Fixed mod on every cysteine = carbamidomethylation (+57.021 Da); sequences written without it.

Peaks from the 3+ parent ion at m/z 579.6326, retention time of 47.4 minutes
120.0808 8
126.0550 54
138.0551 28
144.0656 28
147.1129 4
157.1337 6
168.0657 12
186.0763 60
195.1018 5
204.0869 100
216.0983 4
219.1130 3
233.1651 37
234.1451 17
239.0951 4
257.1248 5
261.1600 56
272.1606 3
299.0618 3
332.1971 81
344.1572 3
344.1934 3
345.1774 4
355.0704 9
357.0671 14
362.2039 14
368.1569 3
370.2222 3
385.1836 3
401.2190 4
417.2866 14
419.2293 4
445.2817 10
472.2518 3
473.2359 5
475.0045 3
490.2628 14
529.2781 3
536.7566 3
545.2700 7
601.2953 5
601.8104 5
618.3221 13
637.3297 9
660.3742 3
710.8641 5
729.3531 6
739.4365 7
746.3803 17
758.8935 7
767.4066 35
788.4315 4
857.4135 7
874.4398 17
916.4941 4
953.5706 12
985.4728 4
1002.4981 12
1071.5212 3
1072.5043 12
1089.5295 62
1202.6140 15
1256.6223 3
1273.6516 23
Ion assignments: 147.1129 y1 | 234.1451 y2 | 362.2039 y3 | 490.2628 y4 | 618.3221 y5 | 746.3803 y6 | 874.4398 y7 | 1002.4981 y8 | 1089.5295 y9 | 545.2700 y9++ | 1202.6140 y10 | 601.8104 y10++ | 1273.6516 y11 | 637.3297 y11++ | 710.8641 y12++ | 261.1600 b2 | 332.1971 b3 | 445.2817 b4 | 660.3742 b6 | 788.4315 b7 | 916.4941 b8 | 344.1934 y3-H2O | 345.1774 y3-NH3 | 472.2518 y4-H2O | 473.2359 y4-NH3 | 601.2953 y5-NH3 | 729.3531 y6-NH3 | 857.4135 y7-NH3 | 985.4728 y8-NH3 | 1071.5212 y9-H2O | 1072.5043 y9-NH3 | 536.7566 y9-NH3++ | 1256.6223 y11-NH3 | 233.1651 a2 | 417.2866 a4 | 138.0551 ox HexNAc fragment | 144.0656 ox HexNAc fragment | 168.0657 ox HexNAc-2H2O | 186.0763 ox HexNAc-H2O | 204.0869 ox HexNAc | 767.4066 Y0++ | 216.0983 int(SQ) | 219.1130 int(FA) | 257.1248 int(QQ) | 272.1606 int(AIS) | 344.1572 int(SQQ) | 385.1836 int(QQQ) | 419.2293 int(FAIS) | 120.0808 imm. F
Proposed peptides:
* IFAISQQQQQQSK with O-linked sugar of composition HexNAc1 (+203.079 Da) (unlocalised) (prob. 90%)

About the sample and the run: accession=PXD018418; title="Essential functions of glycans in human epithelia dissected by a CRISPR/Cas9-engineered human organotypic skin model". The sample was obtained from Homo sapiens. Sample details: run type: fraction series; strain: N/TERT-1 keratinocytes; material: cells; medium: Keratinocyte Serum-free Medium; extract: Jacalin LWAC O-GalNAc glycopeptide enrichment after neuraminidase; fraction: high pH fraction 3. The digest was prepared with trypsin. The instrument in this experiment was Orbitrap Fusion Lumos.